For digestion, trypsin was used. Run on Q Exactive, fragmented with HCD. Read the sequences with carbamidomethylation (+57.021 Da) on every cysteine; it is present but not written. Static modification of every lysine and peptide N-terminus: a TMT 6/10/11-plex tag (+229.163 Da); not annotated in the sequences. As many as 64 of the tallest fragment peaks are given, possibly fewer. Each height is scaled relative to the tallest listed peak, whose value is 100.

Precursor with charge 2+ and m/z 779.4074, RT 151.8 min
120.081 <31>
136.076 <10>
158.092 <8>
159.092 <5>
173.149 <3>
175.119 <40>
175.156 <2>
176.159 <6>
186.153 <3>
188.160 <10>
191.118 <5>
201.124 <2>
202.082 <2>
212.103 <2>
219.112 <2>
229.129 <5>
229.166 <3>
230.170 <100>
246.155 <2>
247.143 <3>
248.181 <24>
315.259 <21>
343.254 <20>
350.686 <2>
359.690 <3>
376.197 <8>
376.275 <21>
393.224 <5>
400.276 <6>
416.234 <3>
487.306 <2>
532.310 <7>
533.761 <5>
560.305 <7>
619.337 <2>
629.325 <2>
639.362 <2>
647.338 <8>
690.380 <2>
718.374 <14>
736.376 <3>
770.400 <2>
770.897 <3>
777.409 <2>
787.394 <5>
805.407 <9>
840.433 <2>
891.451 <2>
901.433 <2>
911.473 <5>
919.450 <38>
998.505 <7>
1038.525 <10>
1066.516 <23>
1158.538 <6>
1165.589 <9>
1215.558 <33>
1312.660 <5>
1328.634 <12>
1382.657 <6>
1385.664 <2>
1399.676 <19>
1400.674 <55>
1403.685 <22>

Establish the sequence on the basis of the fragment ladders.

The neutral mass of the precursor (m/z 779.4074, 2+) is 1556.800 Da.

y series, C-terminal residue first, counted from water plus a proton (19.018):
y1 175.119: +156.101 = R
y2 246.155: +71.036 = A
y3 393.224: +147.069 = F
y5 639.362: +246.138 = perhaps F + V (order unknown)
y7 840.433: +201.071 = perhaps N + S (order unknown)
y8 911.473: +71.040 = A
y9 998.505: +87.032 = S
y10 1158.538: +160.033 = C(+57.02)
y11 1215.558: +57.020 = G
Beyond the last y ion, up to the whole peptide (MH+): 342.25 = L/I with the terminal +229.16

Series: b; read from: N-terminus; start: a proton (1.007):
b1 343.254: +342.247 = L/I with the terminal +229.16
b2 400.276: +57.022 = G
b3 560.305: +160.029 = C(+57.02)
b4 647.338: +87.033 = S
b5 718.374: +71.036 = A
b6 805.407: +87.033 = S
b7 919.450: +114.043 = N
b8 1066.516: +147.066 = F
b9 1165.589: +99.073 = V
b10 1312.660: +147.071 = F
The last b ion falls 227.14 short of MH+ minus water, which corresponds to perhaps A + R, or L/I + N, or Q + V (order unknown)

Record: peptide LGCSASNFVFAR, matched; mass 1556.797 Da, calculated. Telling L from I takes more than these masses.

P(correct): 99%
Marked peaks:
| m/z | ion |
|---|---|
| 120.081 | Imm-F |
| 158.092 | y1-NH3+ |
| 175.119 | y1+ |
| 191.118 | int FA-CO |
| 202.082 | int SN |
| 219.112 | int FA |
| 229.129 | y2-NH3+ |
| 230.170 | intact tag |
| 246.155 | y2+ |
| 247.143 | int FV |
| 315.259 | a1+ |
| 343.254 | b1+ |
| 376.197 | y3-NH3+ |
| 393.224 | y3+ |
| 400.276 | b2+ |
| 532.310 | a3+ |
| 560.305 | b3+ |
| 629.325 | b4-H2O+ |
| 639.362 | y5+ |
| 647.338 | b4+ |
| 690.380 | a5+ |
| 718.374 | b5+ |
| 736.376 | y6-NH3+ |
| 770.400 | precursor-H2O++ |
| 770.897 | precursor-NH3++ |
| 777.409 | a6+ |
| 787.394 | b6-H2O+ |
| 805.407 | b6+ |
| 840.433 | y7+ |
| 891.451 | a7+ |
| 901.433 | b7-H2O+ |
| 911.473 | y8+ |
| 919.450 | b7+ |
| 998.505 | y9+ |
| 1038.525 | a8+ |
| 1066.516 | b8+ |
| 1158.538 | y10+ |
| 1165.589 | b9+ |
| 1215.558 | y11+ |
| 1312.660 | b10+ |